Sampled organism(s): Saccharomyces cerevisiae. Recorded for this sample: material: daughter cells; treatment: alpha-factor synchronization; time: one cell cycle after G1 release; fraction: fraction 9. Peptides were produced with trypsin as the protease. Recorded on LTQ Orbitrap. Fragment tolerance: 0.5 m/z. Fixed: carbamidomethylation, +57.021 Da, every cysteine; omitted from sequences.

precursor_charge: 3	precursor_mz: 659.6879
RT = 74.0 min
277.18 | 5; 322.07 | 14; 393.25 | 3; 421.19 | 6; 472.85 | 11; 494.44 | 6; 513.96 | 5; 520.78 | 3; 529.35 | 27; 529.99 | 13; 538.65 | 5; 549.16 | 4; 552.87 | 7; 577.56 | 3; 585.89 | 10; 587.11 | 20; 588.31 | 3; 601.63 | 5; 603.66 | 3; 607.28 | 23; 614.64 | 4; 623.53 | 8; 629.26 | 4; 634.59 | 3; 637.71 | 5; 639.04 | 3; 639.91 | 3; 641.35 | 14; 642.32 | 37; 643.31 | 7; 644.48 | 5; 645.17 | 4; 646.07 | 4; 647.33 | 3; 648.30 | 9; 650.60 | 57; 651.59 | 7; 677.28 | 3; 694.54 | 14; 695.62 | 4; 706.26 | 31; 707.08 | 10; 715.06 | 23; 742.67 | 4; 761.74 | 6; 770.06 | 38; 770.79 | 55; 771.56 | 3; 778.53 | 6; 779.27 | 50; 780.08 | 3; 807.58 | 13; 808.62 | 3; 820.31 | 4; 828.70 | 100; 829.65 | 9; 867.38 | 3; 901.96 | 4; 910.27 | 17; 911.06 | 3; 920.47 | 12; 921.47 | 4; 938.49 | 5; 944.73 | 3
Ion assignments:
494.44  y4
623.53  y5
694.54  y6
807.58  y7
944.73  y8
472.85  y8 2+
529.35  y9 2+
587.11  y10 2+
650.60  y11 2+
715.06  y12 2+
779.27  y13 2+
828.70  y14 2+
910.27  y15 2+
607.28  y15 3+
322.07  b3
421.19  b4
920.47  b8
585.89  b10 2+
642.32  b11 2+
770.06  y13-H2O 2+
695.62  y6 isotope
808.62  y7 isotope
921.47  b8 isotope
Rank 1: TGYVQQQDIHIAELTVR[+6.0201] (99%)
Mods: a heavy SILAC label on R17
Calculated monoisotopic mass: 1976.0423 Da
Explained intensity: 64%
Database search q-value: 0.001
From protein: Protein SNQ2 (SNQ2, P32568)